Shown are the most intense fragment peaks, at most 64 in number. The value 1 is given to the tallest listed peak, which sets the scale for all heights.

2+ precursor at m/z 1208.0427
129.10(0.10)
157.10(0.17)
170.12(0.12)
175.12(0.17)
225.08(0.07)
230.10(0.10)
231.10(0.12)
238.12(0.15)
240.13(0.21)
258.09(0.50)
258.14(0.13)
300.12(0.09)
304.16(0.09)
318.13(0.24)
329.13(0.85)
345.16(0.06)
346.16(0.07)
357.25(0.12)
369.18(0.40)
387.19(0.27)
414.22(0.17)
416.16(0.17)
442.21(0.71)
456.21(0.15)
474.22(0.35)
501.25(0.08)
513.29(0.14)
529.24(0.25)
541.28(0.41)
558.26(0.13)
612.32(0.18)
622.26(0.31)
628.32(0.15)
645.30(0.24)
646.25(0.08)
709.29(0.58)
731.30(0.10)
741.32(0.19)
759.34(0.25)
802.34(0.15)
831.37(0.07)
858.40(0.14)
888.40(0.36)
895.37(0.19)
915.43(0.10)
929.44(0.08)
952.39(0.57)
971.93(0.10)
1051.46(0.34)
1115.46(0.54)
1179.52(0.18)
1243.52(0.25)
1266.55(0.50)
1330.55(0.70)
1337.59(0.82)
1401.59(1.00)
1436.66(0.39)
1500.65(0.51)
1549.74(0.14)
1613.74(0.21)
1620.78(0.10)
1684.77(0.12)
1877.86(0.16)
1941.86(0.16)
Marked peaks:
- 175.12: y1 +R
- 304.16: y2 +E
- 622.26: y5 +GNM[Oxidation]
- 709.29: y6 +S
- 895.37: y7 +W
- 952.39: y8 +G
- 1115.46: y9 +Y
- 1243.52: y10 +Q
- 1330.55: y11 +S
- 1401.59: y12 +A
- 1500.65: y13 +V
- 1613.74: y14 +L
- 1684.77: y15 +A
- 1941.86: y17 +PC[Carbamidomethyl]
- 157.10: b1 +[Carbamyl]-L
- 258.14: b2 +T
- 387.19: b3 +E
- 474.22: b4 +S
- 731.30: b6 +PC[Carbamidomethyl]
- 802.34: b7 +A
- 915.43: b8 +L
- 558.26: y5-CH4SO
- 645.30: y6-CH4SO
- 888.40: y8-CH4SO
- 1051.46: y9-CH4SO
- 1179.52: y10-CH4SO
- 1266.55: y11-CH4SO
- 1337.59: y12-CH4SO
- 1436.66: y13-CH4SO
- 1549.74: y14-CH4SO
- 1620.78: y15-CH4SO
- 1877.86: y17-CH4SO
- 240.13: b2-H2O
- 369.18: b3-H2O
- 456.21: b4-H2O
- 129.10: a1
- 230.10: int(PC[Carbamidomethyl]-CO)
- 231.10: int(TE)
- 258.09: int(PC[Carbamidomethyl])
- 300.12: int(TES-H2O)
- 318.13: int(TES)
- 329.13: int(PC[Carbamidomethyl]A)
- 345.16: int(C[Carbamidomethyl]AL)
- 416.16: int(SPC[Carbamidomethyl]A)
- 442.21: int(PC[Carbamidomethyl]AL)
- 541.28: int(PC[Carbamidomethyl]ALV)
- 612.32: int(PC[Carbamidomethyl]ALVA)
Ranked matches:
1) [Carbamyl]-LTESPC[Carbamidomethyl]ALVASQYGWSGNM[Oxidation]ER | fairly high, 90%
PTMs: carbamylation on the N-terminus, carbamidomethylation on C6 and oxidation on M19; Monoisotopic mass: 2414.0631 Da; Mass error: +3.2 ppm; Explained intensity: 86%; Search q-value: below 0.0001; Measured neutral mass: 2414.071 Da; Residues the ladder does not order: P5-C6, G17-M19

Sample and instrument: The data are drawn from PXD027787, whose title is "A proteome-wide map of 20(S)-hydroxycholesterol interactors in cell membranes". Sample: Mus musculus. Experimental condition: strain: NIH3T3; material: cell lysate; extract: biotinylated 20(S)-hydroxycholesterol probe pulldown. Proteolysis was carried out with trypsin. Fragmentation = HCD.